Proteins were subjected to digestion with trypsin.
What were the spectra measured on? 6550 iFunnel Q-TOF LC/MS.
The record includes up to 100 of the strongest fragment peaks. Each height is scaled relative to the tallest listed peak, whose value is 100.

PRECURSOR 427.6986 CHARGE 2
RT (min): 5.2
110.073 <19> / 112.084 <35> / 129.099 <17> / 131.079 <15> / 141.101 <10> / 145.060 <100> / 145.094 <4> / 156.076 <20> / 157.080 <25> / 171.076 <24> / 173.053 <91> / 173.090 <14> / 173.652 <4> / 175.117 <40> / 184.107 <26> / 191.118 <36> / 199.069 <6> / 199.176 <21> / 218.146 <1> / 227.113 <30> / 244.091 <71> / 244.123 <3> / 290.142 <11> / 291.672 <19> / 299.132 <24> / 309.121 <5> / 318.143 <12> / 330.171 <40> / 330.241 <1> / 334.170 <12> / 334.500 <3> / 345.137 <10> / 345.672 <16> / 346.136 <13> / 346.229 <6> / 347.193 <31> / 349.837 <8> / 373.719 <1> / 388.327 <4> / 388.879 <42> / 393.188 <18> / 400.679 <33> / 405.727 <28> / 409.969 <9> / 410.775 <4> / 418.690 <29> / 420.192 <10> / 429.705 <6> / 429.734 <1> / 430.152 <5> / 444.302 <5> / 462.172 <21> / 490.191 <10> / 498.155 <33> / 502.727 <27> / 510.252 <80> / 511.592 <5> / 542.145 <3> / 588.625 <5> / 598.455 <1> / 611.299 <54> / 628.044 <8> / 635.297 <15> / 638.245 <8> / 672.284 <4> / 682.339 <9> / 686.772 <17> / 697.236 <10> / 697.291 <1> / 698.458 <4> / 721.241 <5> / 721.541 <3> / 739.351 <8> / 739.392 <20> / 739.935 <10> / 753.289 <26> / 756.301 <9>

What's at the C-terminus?
The residue is lysine (K).

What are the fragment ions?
[(218.146, "y(2) +AK"), (347.193, "y(3) +E"), (510.252, "y(4) +Y"), (611.299, "y(5) +T"), (682.339, "y(6) +A"), (739.351, "y(7) +G"), (173.053, "b(2) +N[Deamidated]G"), (244.091, "b(3) +A"), (345.137, "b(4) +T"), (330.171, "y(3)-17"), (490.191, "b(5)-18"), (145.060, "a(2)"), (418.690, "prec-18(2+)")]

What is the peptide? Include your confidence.
N[Deamidated]GATYEAK, 99%

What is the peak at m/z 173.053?
mz=173.053; ion=b(2); description=the first 2 residues (NG), charge 1+

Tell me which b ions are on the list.
b2, b3 and b4.

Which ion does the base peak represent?
m/z 145.060 represents a(2), namely the first 2 residues (NG), charge 1+, minus CO.